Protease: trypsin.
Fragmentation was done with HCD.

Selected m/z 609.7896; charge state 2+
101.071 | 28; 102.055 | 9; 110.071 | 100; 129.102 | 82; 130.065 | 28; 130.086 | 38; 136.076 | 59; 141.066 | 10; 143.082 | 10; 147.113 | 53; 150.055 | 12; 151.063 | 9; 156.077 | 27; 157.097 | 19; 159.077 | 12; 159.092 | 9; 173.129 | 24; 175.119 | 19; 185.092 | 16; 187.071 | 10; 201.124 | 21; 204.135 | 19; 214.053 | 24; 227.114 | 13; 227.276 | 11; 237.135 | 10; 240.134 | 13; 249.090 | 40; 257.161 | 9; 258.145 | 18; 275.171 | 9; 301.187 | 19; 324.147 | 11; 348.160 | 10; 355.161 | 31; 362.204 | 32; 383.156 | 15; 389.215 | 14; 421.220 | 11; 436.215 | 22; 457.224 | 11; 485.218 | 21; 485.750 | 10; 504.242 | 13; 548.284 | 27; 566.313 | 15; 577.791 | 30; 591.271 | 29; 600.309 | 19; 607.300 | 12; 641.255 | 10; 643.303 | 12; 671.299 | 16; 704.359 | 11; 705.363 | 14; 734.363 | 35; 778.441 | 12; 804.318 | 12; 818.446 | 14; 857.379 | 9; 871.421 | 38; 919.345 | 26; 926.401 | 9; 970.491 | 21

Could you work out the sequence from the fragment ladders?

Since the precursor at m/z 609.7896 has charge 2+, its neutral mass is 1217.565 Da.

Beginning at water plus a proton (19.018), read the y ions from the C-terminus:
y1 147.113: +128.095 = K
y2 275.171: +128.058 = Q
y3 362.204: +87.033 = S
y4 548.284: +186.080 = W
y5 734.363: +186.079 = W
y6 871.421: +137.058 = H
y7 970.491: +99.070 = V
Subtract the last y ion from the whole peptide (MH+): 248.08 = a gap that could be M(+15.99) + T

The b ions, taken from the N-terminus, build up from a proton (1.007):
b2 249.090: +248.083 = a gap that could be M(+15.99) + T
b3 348.160: +99.070 = V
b4 485.218: +137.058 = H
b5 671.299: +186.081 = W
b6 857.379: +186.080 = W
Beyond the last b ion, up to the whole peptide (MH+, less water): 343.18 = a gap that this step does not resolve

That gives (248.083 Da)VHWWSQK; these steps do not settle the rest.

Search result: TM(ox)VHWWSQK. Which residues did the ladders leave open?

248.083: TM(ox), 248.083 by calculation
Calculated mass 1217.565 Da; observed 1217.565 Da.

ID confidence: 0.99
Peak assignments: immonium Q (101.071); immonium H (110.071); y1-18 (129.102); y1-17 (130.086); y1 (147.113); immonium W (159.092); b2-64 (185.092); b2 (249.090); y2-18 (257.161); y2-17 (258.145); y2 (275.171); b3 (348.160); y3 (362.204); b4-64 (421.220); y6^2 (436.215); a4 (457.224); b4 (485.218); y7^2 (485.750); y4 (548.284); precursor-64^2 (577.791); b5-64 (607.300); a5 (643.303); b5 (671.299); y5 (734.363); b6 (857.379); y6 (871.421); b7-18 (926.401); y7 (970.491)